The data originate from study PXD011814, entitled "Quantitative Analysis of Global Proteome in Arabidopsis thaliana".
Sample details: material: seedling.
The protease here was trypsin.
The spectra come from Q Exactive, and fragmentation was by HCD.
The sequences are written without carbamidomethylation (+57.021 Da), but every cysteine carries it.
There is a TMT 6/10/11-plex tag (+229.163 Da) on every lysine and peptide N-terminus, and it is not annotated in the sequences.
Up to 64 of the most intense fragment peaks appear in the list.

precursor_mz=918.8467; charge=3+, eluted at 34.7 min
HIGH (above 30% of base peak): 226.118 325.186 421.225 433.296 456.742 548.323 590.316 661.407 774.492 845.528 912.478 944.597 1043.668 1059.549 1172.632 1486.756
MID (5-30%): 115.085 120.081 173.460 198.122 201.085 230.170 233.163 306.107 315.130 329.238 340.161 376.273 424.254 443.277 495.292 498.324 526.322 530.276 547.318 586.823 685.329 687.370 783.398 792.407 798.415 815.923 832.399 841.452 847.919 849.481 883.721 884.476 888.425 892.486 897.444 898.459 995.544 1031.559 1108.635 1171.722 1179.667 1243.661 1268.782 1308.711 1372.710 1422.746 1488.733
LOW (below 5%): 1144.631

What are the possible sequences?
VNM[+15.9949]PPGAFIAENPQVVALLDGK - confident, 99%

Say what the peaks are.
{"y1": 376.273, "y2": 433.296, "y3": 548.323, "y4": 661.407, "y5": 774.492, "y6": 845.528, "y7": 944.597, "y8": 1043.668, "y9": 1171.722, "y10": 1268.782, "b1": 329.238, "b2": 443.277, "b3": 590.316, "b4": 687.370, "b7": 912.478, "b8": 1059.549, "b9": 1172.632, "b10": 1243.661, "b11": 1372.710, "b12": 1486.756, "b3-CH4SO": 526.322, "b8-CH4SO": 995.544, "b9-CH4SO": 1108.635, "b10-CH4SO": 1179.667, "b11-CH4SO": 1308.711, "b12-CH4SO": 1422.746, "a8": 1031.559, "a9": 1144.631, "int. PQ-CO": 198.122, "int. AE": 201.085, "int. PQ": 226.118, "int. AEN": 315.130, "int. PQV": 325.186, "int. NPQ": 340.161, "int. PQVV": 424.254, "int. PQVVA": 495.292, "imm. F": 120.081, "cleaved tag": 230.170}

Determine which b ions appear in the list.
b1, b2, b3, b4, b7, b8, b9, b10, b11 and b12.